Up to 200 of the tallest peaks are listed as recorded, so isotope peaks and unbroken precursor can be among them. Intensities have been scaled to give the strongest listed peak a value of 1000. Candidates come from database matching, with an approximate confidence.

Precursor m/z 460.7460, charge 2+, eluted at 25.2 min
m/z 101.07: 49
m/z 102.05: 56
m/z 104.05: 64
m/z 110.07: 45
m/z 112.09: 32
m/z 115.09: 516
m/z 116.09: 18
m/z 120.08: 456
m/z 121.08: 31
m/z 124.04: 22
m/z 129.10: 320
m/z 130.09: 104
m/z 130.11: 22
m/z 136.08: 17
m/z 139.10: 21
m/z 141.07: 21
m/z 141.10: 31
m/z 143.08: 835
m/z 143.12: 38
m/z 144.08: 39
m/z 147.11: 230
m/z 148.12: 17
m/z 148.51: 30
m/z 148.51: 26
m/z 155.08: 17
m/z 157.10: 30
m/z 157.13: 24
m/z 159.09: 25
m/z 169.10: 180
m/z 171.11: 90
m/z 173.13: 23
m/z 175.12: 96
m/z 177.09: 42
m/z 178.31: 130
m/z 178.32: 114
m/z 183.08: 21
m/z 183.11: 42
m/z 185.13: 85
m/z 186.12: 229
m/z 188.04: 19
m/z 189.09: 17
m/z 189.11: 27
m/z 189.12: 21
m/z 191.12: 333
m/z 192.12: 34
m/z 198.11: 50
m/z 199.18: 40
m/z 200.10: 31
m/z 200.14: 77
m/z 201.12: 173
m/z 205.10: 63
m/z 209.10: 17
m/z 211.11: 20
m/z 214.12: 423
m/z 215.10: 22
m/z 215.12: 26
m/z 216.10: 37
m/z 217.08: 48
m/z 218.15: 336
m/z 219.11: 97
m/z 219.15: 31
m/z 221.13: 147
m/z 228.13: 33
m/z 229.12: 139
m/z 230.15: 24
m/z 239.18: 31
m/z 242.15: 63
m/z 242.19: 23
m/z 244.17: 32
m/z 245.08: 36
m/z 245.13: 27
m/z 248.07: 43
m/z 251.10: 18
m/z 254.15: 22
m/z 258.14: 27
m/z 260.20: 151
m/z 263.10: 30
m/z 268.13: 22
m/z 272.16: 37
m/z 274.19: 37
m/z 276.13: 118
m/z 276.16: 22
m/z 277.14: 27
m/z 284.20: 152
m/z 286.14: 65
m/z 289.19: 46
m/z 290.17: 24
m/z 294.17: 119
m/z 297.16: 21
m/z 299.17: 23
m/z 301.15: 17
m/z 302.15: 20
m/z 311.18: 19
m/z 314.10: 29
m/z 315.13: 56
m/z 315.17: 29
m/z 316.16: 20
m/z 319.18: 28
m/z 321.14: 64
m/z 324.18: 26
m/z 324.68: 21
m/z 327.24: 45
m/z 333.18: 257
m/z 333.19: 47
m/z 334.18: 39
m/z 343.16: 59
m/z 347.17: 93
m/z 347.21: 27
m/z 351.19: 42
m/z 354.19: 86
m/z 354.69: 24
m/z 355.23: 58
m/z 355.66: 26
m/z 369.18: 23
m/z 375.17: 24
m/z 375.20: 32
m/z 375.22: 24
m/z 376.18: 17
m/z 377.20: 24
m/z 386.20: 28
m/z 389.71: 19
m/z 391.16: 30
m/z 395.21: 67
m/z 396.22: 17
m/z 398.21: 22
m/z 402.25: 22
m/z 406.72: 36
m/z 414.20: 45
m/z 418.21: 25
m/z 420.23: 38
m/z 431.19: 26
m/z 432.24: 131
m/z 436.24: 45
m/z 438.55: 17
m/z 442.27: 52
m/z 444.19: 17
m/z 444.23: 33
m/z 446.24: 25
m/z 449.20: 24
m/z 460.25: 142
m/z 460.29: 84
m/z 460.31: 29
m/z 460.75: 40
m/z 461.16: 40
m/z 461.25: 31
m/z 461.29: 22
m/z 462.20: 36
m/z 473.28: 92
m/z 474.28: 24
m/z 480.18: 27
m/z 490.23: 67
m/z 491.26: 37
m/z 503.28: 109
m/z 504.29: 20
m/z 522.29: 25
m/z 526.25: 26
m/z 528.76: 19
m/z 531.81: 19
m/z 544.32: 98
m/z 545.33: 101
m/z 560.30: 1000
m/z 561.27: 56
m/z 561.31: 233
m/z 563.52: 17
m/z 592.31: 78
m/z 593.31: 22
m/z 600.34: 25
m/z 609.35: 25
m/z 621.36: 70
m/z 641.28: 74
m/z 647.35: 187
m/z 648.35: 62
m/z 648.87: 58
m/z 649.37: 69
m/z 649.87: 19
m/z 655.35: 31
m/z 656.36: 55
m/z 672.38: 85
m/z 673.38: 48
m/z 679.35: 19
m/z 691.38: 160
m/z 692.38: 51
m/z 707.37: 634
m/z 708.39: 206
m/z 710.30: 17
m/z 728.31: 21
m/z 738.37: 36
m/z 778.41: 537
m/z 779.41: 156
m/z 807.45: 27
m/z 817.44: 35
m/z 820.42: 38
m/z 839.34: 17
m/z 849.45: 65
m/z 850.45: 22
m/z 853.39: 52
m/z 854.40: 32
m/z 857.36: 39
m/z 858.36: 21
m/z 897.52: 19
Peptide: AAAFGAVDAK (high, 99%)
Modified residues: none; Monoisotopic mass: 919.4763 Da; Precursor mass error: +1.2 ppm; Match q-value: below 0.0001; Neutral mass: 919.477 Da; Stretches of unproven order: none
Identified fragments: 115.09 -> a2, 116.09 -> a2+i, 120.08 -> immonium F, 121.08 -> immonium F+i, 129.10 -> y1-H2O, 130.09 -> y1-NH3, 130.11 -> y1-H2O+i, 143.08 -> b2, 143.12 -> int. AV-CO, 144.08 -> b2+i, 147.11 -> y1, 148.12 -> y1+i, 171.11 -> int. AV, 186.12 -> a3, 191.12 -> int. AF-CO, 192.12 -> int. AF-CO+i, 200.14 -> y2-H2O, 201.12 -> y2-NH3, 205.10 -> int. FG, 214.12 -> b3, 215.10 -> int. VD, 215.12 -> b3+i, 218.15 -> y2, 219.11 -> int. AF, 219.15 -> y2+i, 228.13 -> int. GAV, 276.13 -> int. AFG, 277.14 -> int. AFG+i, 286.14 -> int. AVD, 315.17 -> y3-H2O, 333.18 -> y3, 334.18 -> y3+i, 343.16 -> int. GAVD, 347.17 -> int. AAFG, 354.19 -> y7²⁺, 354.69 -> y7²⁺+i, 375.20 -> int. FGAV, 389.71 -> y8²⁺, 418.21 -> b5, 432.24 -> y4, 503.28 -> y5, 504.29 -> y5+i, 560.30 -> y6, 561.31 -> y6+i, 707.37 -> y7, 778.41 -> y8, 779.41 -> y8+i, 849.45 -> y9, 850.45 -> y9+i
Another precursor seems to contribute: RHTMDSEFDIK (3+, m/z 460.22): 260.20 -> y2, 294.17 -> b2, 375.22 -> y3, 395.21 -> b3, 522.29 -> y4, 526.25 -> b4, 641.28 -> b5, 728.31 -> b6, 738.37 -> y6, 853.39 -> y7, 857.36 -> b7

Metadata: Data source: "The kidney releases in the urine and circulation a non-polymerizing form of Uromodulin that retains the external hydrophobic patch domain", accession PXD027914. Digestion: trypsin. Fragmentation type: HCD.